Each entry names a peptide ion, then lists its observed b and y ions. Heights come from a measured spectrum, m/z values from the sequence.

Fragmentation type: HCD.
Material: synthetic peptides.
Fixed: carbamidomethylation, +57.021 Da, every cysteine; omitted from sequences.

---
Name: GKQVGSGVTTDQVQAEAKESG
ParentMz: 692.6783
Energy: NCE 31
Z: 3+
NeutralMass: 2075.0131
mz_values: [163.071, 186.124, 314.182, 410.196, 413.251, 420.209, 459.730, 470.272, 491.246, 515.762, 557.304, 579.791, 614.326, 620.289, 629.325, 691.326, 693.355, 713.394, 814.442, 819.384, 915.489, 918.453, 957.482, 1030.516, 1158.575, 1257.643]
intensity_values: [240, 160, 140, 100, 230, 400, 60, 80, 380, 140, 110, 170, 110, 350, 110, 739, 999, 290, 110, 539, 70, 300, 140, 200, 240, 120]
assignment: ["y2", "b2", "b3", "y8²⁺", "b4", "y4", "y9²⁺", "b5", "y5", "b11²⁺", "b6", "b12²⁺", "b7", "y6", "b13²⁺", "y7", "b14²⁺", "b8", "b9", "y8", "b10", "y9", "b19²⁺", "b11", "b12", "b13"]

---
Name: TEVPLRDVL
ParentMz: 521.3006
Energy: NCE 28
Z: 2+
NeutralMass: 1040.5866
mz_values: [132.102, 231.098, 330.166, 356.721, 406.255, 615.382, 712.435, 811.504, 910.499]
intensity_values: [30, 759, 100, 160, 50, 30, 999, 250, 30]
assignment: ["y1", "b2", "b3", "y6²⁺", "y7²⁺", "y5", "y6", "y7", "b8"]

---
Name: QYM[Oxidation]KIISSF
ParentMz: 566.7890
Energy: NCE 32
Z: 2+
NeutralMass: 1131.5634
mz_values: [166.086, 253.118, 292.129, 340.150, 439.165, 453.234, 484.250, 566.318, 567.260, 680.344, 694.413, 793.428, 841.449, 880.460, 1004.512]
intensity_values: [999, 669, 50, 140, 70, 40, 60, 20, 50, 90, 80, 60, 70, 20, 20]
assignment: ["y1", "y2", "b2", "y3", "b3", "y4", "b8²⁺", "y5", "b4", "b5", "y6", "b6", "y7", "b7", "y8"]

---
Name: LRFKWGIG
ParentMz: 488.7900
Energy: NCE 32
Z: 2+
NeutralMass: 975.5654
mz_values: [189.123, 246.145, 270.192, 366.221, 394.732, 417.261, 432.224, 451.274, 545.356, 707.388, 731.435, 788.457]
intensity_values: [377, 67, 178, 266, 511, 67, 89, 533, 688, 89, 311, 999]
assignment: ["y2", "y3", "b2", "b5²⁺", "b6²⁺", "b3", "y4", "b7²⁺", "b4", "y6", "b5", "b6"]

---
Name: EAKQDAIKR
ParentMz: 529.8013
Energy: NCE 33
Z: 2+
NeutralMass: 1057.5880
mz_values: [175.119, 303.214, 416.298, 429.761, 457.241, 465.280, 487.335, 572.267, 602.362, 730.421, 858.516, 884.484]
intensity_values: [859, 190, 120, 569, 80, 300, 430, 50, 729, 999, 170, 40]
assignment: ["y1", "y2", "y3", "y7²⁺", "b4", "y8²⁺", "y4", "b5", "y5", "y6", "y7", "b8"]